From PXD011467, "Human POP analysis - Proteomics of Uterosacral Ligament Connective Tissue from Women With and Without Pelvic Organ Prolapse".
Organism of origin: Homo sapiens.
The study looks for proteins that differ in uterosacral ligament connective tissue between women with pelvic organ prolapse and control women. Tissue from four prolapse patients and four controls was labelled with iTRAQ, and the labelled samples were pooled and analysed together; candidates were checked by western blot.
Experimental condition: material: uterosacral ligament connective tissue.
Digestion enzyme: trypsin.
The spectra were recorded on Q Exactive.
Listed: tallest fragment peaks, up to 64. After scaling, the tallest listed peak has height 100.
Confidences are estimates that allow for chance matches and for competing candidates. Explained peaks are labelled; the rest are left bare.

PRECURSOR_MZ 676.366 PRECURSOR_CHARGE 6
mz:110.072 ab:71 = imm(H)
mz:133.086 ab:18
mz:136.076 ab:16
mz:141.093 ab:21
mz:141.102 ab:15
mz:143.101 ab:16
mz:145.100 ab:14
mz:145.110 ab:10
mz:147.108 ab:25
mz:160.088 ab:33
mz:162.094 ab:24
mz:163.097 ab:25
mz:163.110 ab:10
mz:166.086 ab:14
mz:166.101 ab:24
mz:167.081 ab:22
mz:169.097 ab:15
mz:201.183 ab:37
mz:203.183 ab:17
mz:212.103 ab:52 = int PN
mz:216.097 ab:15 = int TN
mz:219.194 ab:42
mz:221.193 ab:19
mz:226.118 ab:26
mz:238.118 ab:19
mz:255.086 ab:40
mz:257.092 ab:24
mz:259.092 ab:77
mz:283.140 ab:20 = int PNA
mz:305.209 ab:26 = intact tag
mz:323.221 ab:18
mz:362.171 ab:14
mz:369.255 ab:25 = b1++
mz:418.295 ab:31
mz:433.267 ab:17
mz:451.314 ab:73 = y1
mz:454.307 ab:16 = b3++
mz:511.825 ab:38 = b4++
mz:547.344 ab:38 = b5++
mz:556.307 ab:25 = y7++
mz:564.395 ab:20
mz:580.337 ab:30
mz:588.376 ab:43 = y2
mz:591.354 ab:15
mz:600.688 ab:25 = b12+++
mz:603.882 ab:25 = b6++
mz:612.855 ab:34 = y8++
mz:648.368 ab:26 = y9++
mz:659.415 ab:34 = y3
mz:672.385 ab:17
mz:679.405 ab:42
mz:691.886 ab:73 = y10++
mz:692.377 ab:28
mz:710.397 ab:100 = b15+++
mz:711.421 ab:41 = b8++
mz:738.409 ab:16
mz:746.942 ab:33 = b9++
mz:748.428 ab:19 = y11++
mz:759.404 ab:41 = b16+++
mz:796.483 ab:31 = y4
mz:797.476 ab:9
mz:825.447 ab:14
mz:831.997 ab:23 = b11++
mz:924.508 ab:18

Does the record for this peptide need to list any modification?
Yes. Mods: an iTRAQ 8-plex tag on the N-terminus, an iTRAQ 8-plex tag on K1, oxidation on M16 and an iTRAQ 8-plex tag on K30.

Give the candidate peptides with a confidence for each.
1. [+304.2054]-K[+304.2054]VADALTNAVAHVDDM[+15.9949]PNALSALSDLHAHK[+304.2054] (prob. 0.98)

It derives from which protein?
Hemoglobin subunit alpha (HBA1, P69905), residues 62 to 91.